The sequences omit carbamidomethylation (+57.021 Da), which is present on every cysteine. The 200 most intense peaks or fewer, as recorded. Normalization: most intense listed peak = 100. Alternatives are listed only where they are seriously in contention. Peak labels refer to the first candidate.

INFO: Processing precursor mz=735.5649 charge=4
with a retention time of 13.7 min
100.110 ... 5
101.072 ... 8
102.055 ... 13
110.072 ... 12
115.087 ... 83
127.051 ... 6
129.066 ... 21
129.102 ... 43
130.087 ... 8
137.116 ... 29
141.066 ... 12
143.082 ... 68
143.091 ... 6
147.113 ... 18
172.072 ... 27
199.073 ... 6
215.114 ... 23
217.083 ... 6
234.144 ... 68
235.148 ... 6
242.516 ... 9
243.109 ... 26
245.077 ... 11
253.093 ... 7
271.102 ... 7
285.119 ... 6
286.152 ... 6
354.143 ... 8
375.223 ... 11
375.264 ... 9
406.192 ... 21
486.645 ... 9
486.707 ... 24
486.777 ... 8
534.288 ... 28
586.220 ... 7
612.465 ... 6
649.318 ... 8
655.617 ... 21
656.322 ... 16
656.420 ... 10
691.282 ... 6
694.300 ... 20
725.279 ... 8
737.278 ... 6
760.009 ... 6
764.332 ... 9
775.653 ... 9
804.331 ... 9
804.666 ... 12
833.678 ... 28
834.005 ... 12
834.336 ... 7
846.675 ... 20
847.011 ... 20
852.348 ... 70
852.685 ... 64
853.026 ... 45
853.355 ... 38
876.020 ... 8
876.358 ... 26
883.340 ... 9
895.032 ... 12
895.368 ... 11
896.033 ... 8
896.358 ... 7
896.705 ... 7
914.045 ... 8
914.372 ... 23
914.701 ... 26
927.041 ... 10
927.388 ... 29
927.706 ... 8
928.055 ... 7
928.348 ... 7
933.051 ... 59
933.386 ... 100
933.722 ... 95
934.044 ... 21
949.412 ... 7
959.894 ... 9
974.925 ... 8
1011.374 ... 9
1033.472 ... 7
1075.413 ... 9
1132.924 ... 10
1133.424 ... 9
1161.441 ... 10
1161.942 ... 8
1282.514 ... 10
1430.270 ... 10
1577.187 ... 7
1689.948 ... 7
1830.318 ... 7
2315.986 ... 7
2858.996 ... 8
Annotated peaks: 101.072 Q immonium, 102.055 E immonium, 115.087 a2+, 129.066 int. AG, 129.102 y1-H2O+, 130.087 y1-NH3+, 143.082 b2+, 147.113 y1+, 172.072 int. GGG, 199.073 int. SE-H2O, 217.083 int. SE, 234.144 y2+, 235.148 y2+ isotope, 243.109 int. AGGG, 245.077 int. ED, 406.192 y4+, 534.288 y5+, 649.318 y6+, 655.617 y17+++, 764.332 y7+, 804.331 y21+++, 804.666 y21+++ isotope, 852.348 y23+++, 852.685 y23+++ isotope, 853.026 y23+++ 2nd isotope, 853.355 y23+++ 3rd isotope, 876.020 y24+++, 895.032 y25+++, 895.368 y25+++ isotope, 914.045 y26+++, 914.372 y26+++ isotope, 914.701 y26+++ 2nd isotope, 933.051 y27+++, 933.386 y27+++ isotope, 933.722 y27+++ 2nd isotope
Proposed sequence: AAGGGAGSSEDDAQSRRDEQDDDDKGDSK
Chance of being right: 0.90
Formula: C110H175N39O56
Theoretical neutral mass: 2938.2045 Da
Error: +8.8 ppm
Intensity explained: 62%
From protein: Golgi phosphoprotein 3 (GOLPH3, Q9H4A6)
Measured neutral mass: 2938.230 Da
Order taken from the database: G7-S8, S9-D12, A13-D22, G26-D27

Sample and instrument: In terms of species, the sample is from Homo sapiens. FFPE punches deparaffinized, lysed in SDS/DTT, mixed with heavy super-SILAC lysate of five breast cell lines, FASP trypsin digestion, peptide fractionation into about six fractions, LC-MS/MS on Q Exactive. Experimental condition: material: breast tumour tissue (FFPE) spiked with super-SILAC mix. The protease here was trypsin. Frag. method: HCD.